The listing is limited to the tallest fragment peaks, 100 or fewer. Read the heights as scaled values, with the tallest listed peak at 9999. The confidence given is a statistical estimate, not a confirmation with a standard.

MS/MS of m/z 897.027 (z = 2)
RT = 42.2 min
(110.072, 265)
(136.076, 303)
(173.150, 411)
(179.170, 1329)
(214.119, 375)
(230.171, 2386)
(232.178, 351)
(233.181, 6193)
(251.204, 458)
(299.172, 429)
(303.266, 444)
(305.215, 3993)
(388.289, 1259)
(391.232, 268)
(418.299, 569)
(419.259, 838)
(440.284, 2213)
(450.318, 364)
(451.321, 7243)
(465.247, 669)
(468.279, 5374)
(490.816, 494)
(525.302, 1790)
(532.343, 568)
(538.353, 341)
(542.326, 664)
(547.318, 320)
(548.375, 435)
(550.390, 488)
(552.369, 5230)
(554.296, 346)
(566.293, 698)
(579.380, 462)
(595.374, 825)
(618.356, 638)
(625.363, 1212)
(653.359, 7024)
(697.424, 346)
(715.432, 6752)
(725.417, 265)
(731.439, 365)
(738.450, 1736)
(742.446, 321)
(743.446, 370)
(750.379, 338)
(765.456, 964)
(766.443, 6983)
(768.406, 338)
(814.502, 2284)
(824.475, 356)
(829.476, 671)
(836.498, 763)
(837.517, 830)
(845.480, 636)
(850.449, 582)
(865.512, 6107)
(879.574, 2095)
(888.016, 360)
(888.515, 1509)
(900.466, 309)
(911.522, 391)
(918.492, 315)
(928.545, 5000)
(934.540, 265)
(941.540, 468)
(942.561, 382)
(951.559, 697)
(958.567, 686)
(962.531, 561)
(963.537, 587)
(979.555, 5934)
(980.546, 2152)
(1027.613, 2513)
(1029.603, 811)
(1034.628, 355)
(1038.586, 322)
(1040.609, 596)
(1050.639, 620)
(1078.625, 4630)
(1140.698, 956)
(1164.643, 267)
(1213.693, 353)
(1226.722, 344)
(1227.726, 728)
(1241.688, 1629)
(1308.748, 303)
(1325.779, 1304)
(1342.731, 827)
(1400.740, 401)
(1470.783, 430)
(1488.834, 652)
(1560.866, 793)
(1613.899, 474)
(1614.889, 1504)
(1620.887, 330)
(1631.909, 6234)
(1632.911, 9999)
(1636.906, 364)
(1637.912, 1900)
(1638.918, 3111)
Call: [+304.2071]-YGQLVNVYTK[+304.2071], confident, 99%
Formula: C71[13C]14H135N15[15N]4O22 | Matched intensity: 57% | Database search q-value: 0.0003 | From protein: Huntingtin-interacting protein 1-related protein (HIP1R, O75146) | Precursor neutral mass: 1792.039 Da
Peak labels:
136.076,immonium Y
214.119,internal VN
299.172,internal GQL
305.215,intact tag
440.284,a(1)+
451.321,y(1)+
468.279,b(1)+
525.302,b(2)+
552.369,y(2)+
625.363,a(3)+
653.359,b(3)+
697.424,y(3)-H2O+
715.432,y(3)+
738.450,a(4)+
766.443,b(4)+
814.502,y(4)+
837.517,a(5)+
865.512,b(5)+
888.016,parent-H2O++
888.515,parent-NH3++
911.522,y(5)-NH3+
928.545,y(5)+
951.559,a(6)+
962.531,b(6)-NH3+
963.537,b(6)-NH3+ isotope
979.555,b(6)+
1027.613,y(6)+
1078.625,b(7)+
1140.698,y(7)+
1213.693,a(8)+
1241.688,b(8)+
1308.748,y(9)-NH3+
1325.779,y(9)+
1342.731,b(9)+
Likely interfering peptide: [+304.2071]-NQALNIAWQK[+304.2071], 2+, precursor 897.53. Ions: b(2)+ 547.318, y(2)+ 579.380, b(3)+ 618.356, b(4)+ 731.439, y(3)+ 765.456, y(4)+ 836.498, b(5)+ 845.480, b(6)+ 958.567, b(7)+ 1029.603

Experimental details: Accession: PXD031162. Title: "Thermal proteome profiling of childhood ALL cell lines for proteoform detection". Sample source (organism): Homo sapiens. Experimental condition: material: cells; health: childhood B cell precursor acute lymphoblastic leukemia; extract: soluble protein after heat treatment; fraction: 57. The proteins underwent trypsin digestion. For these measurements the instrument was Q Exactive HF and fragmentation was done by HCD.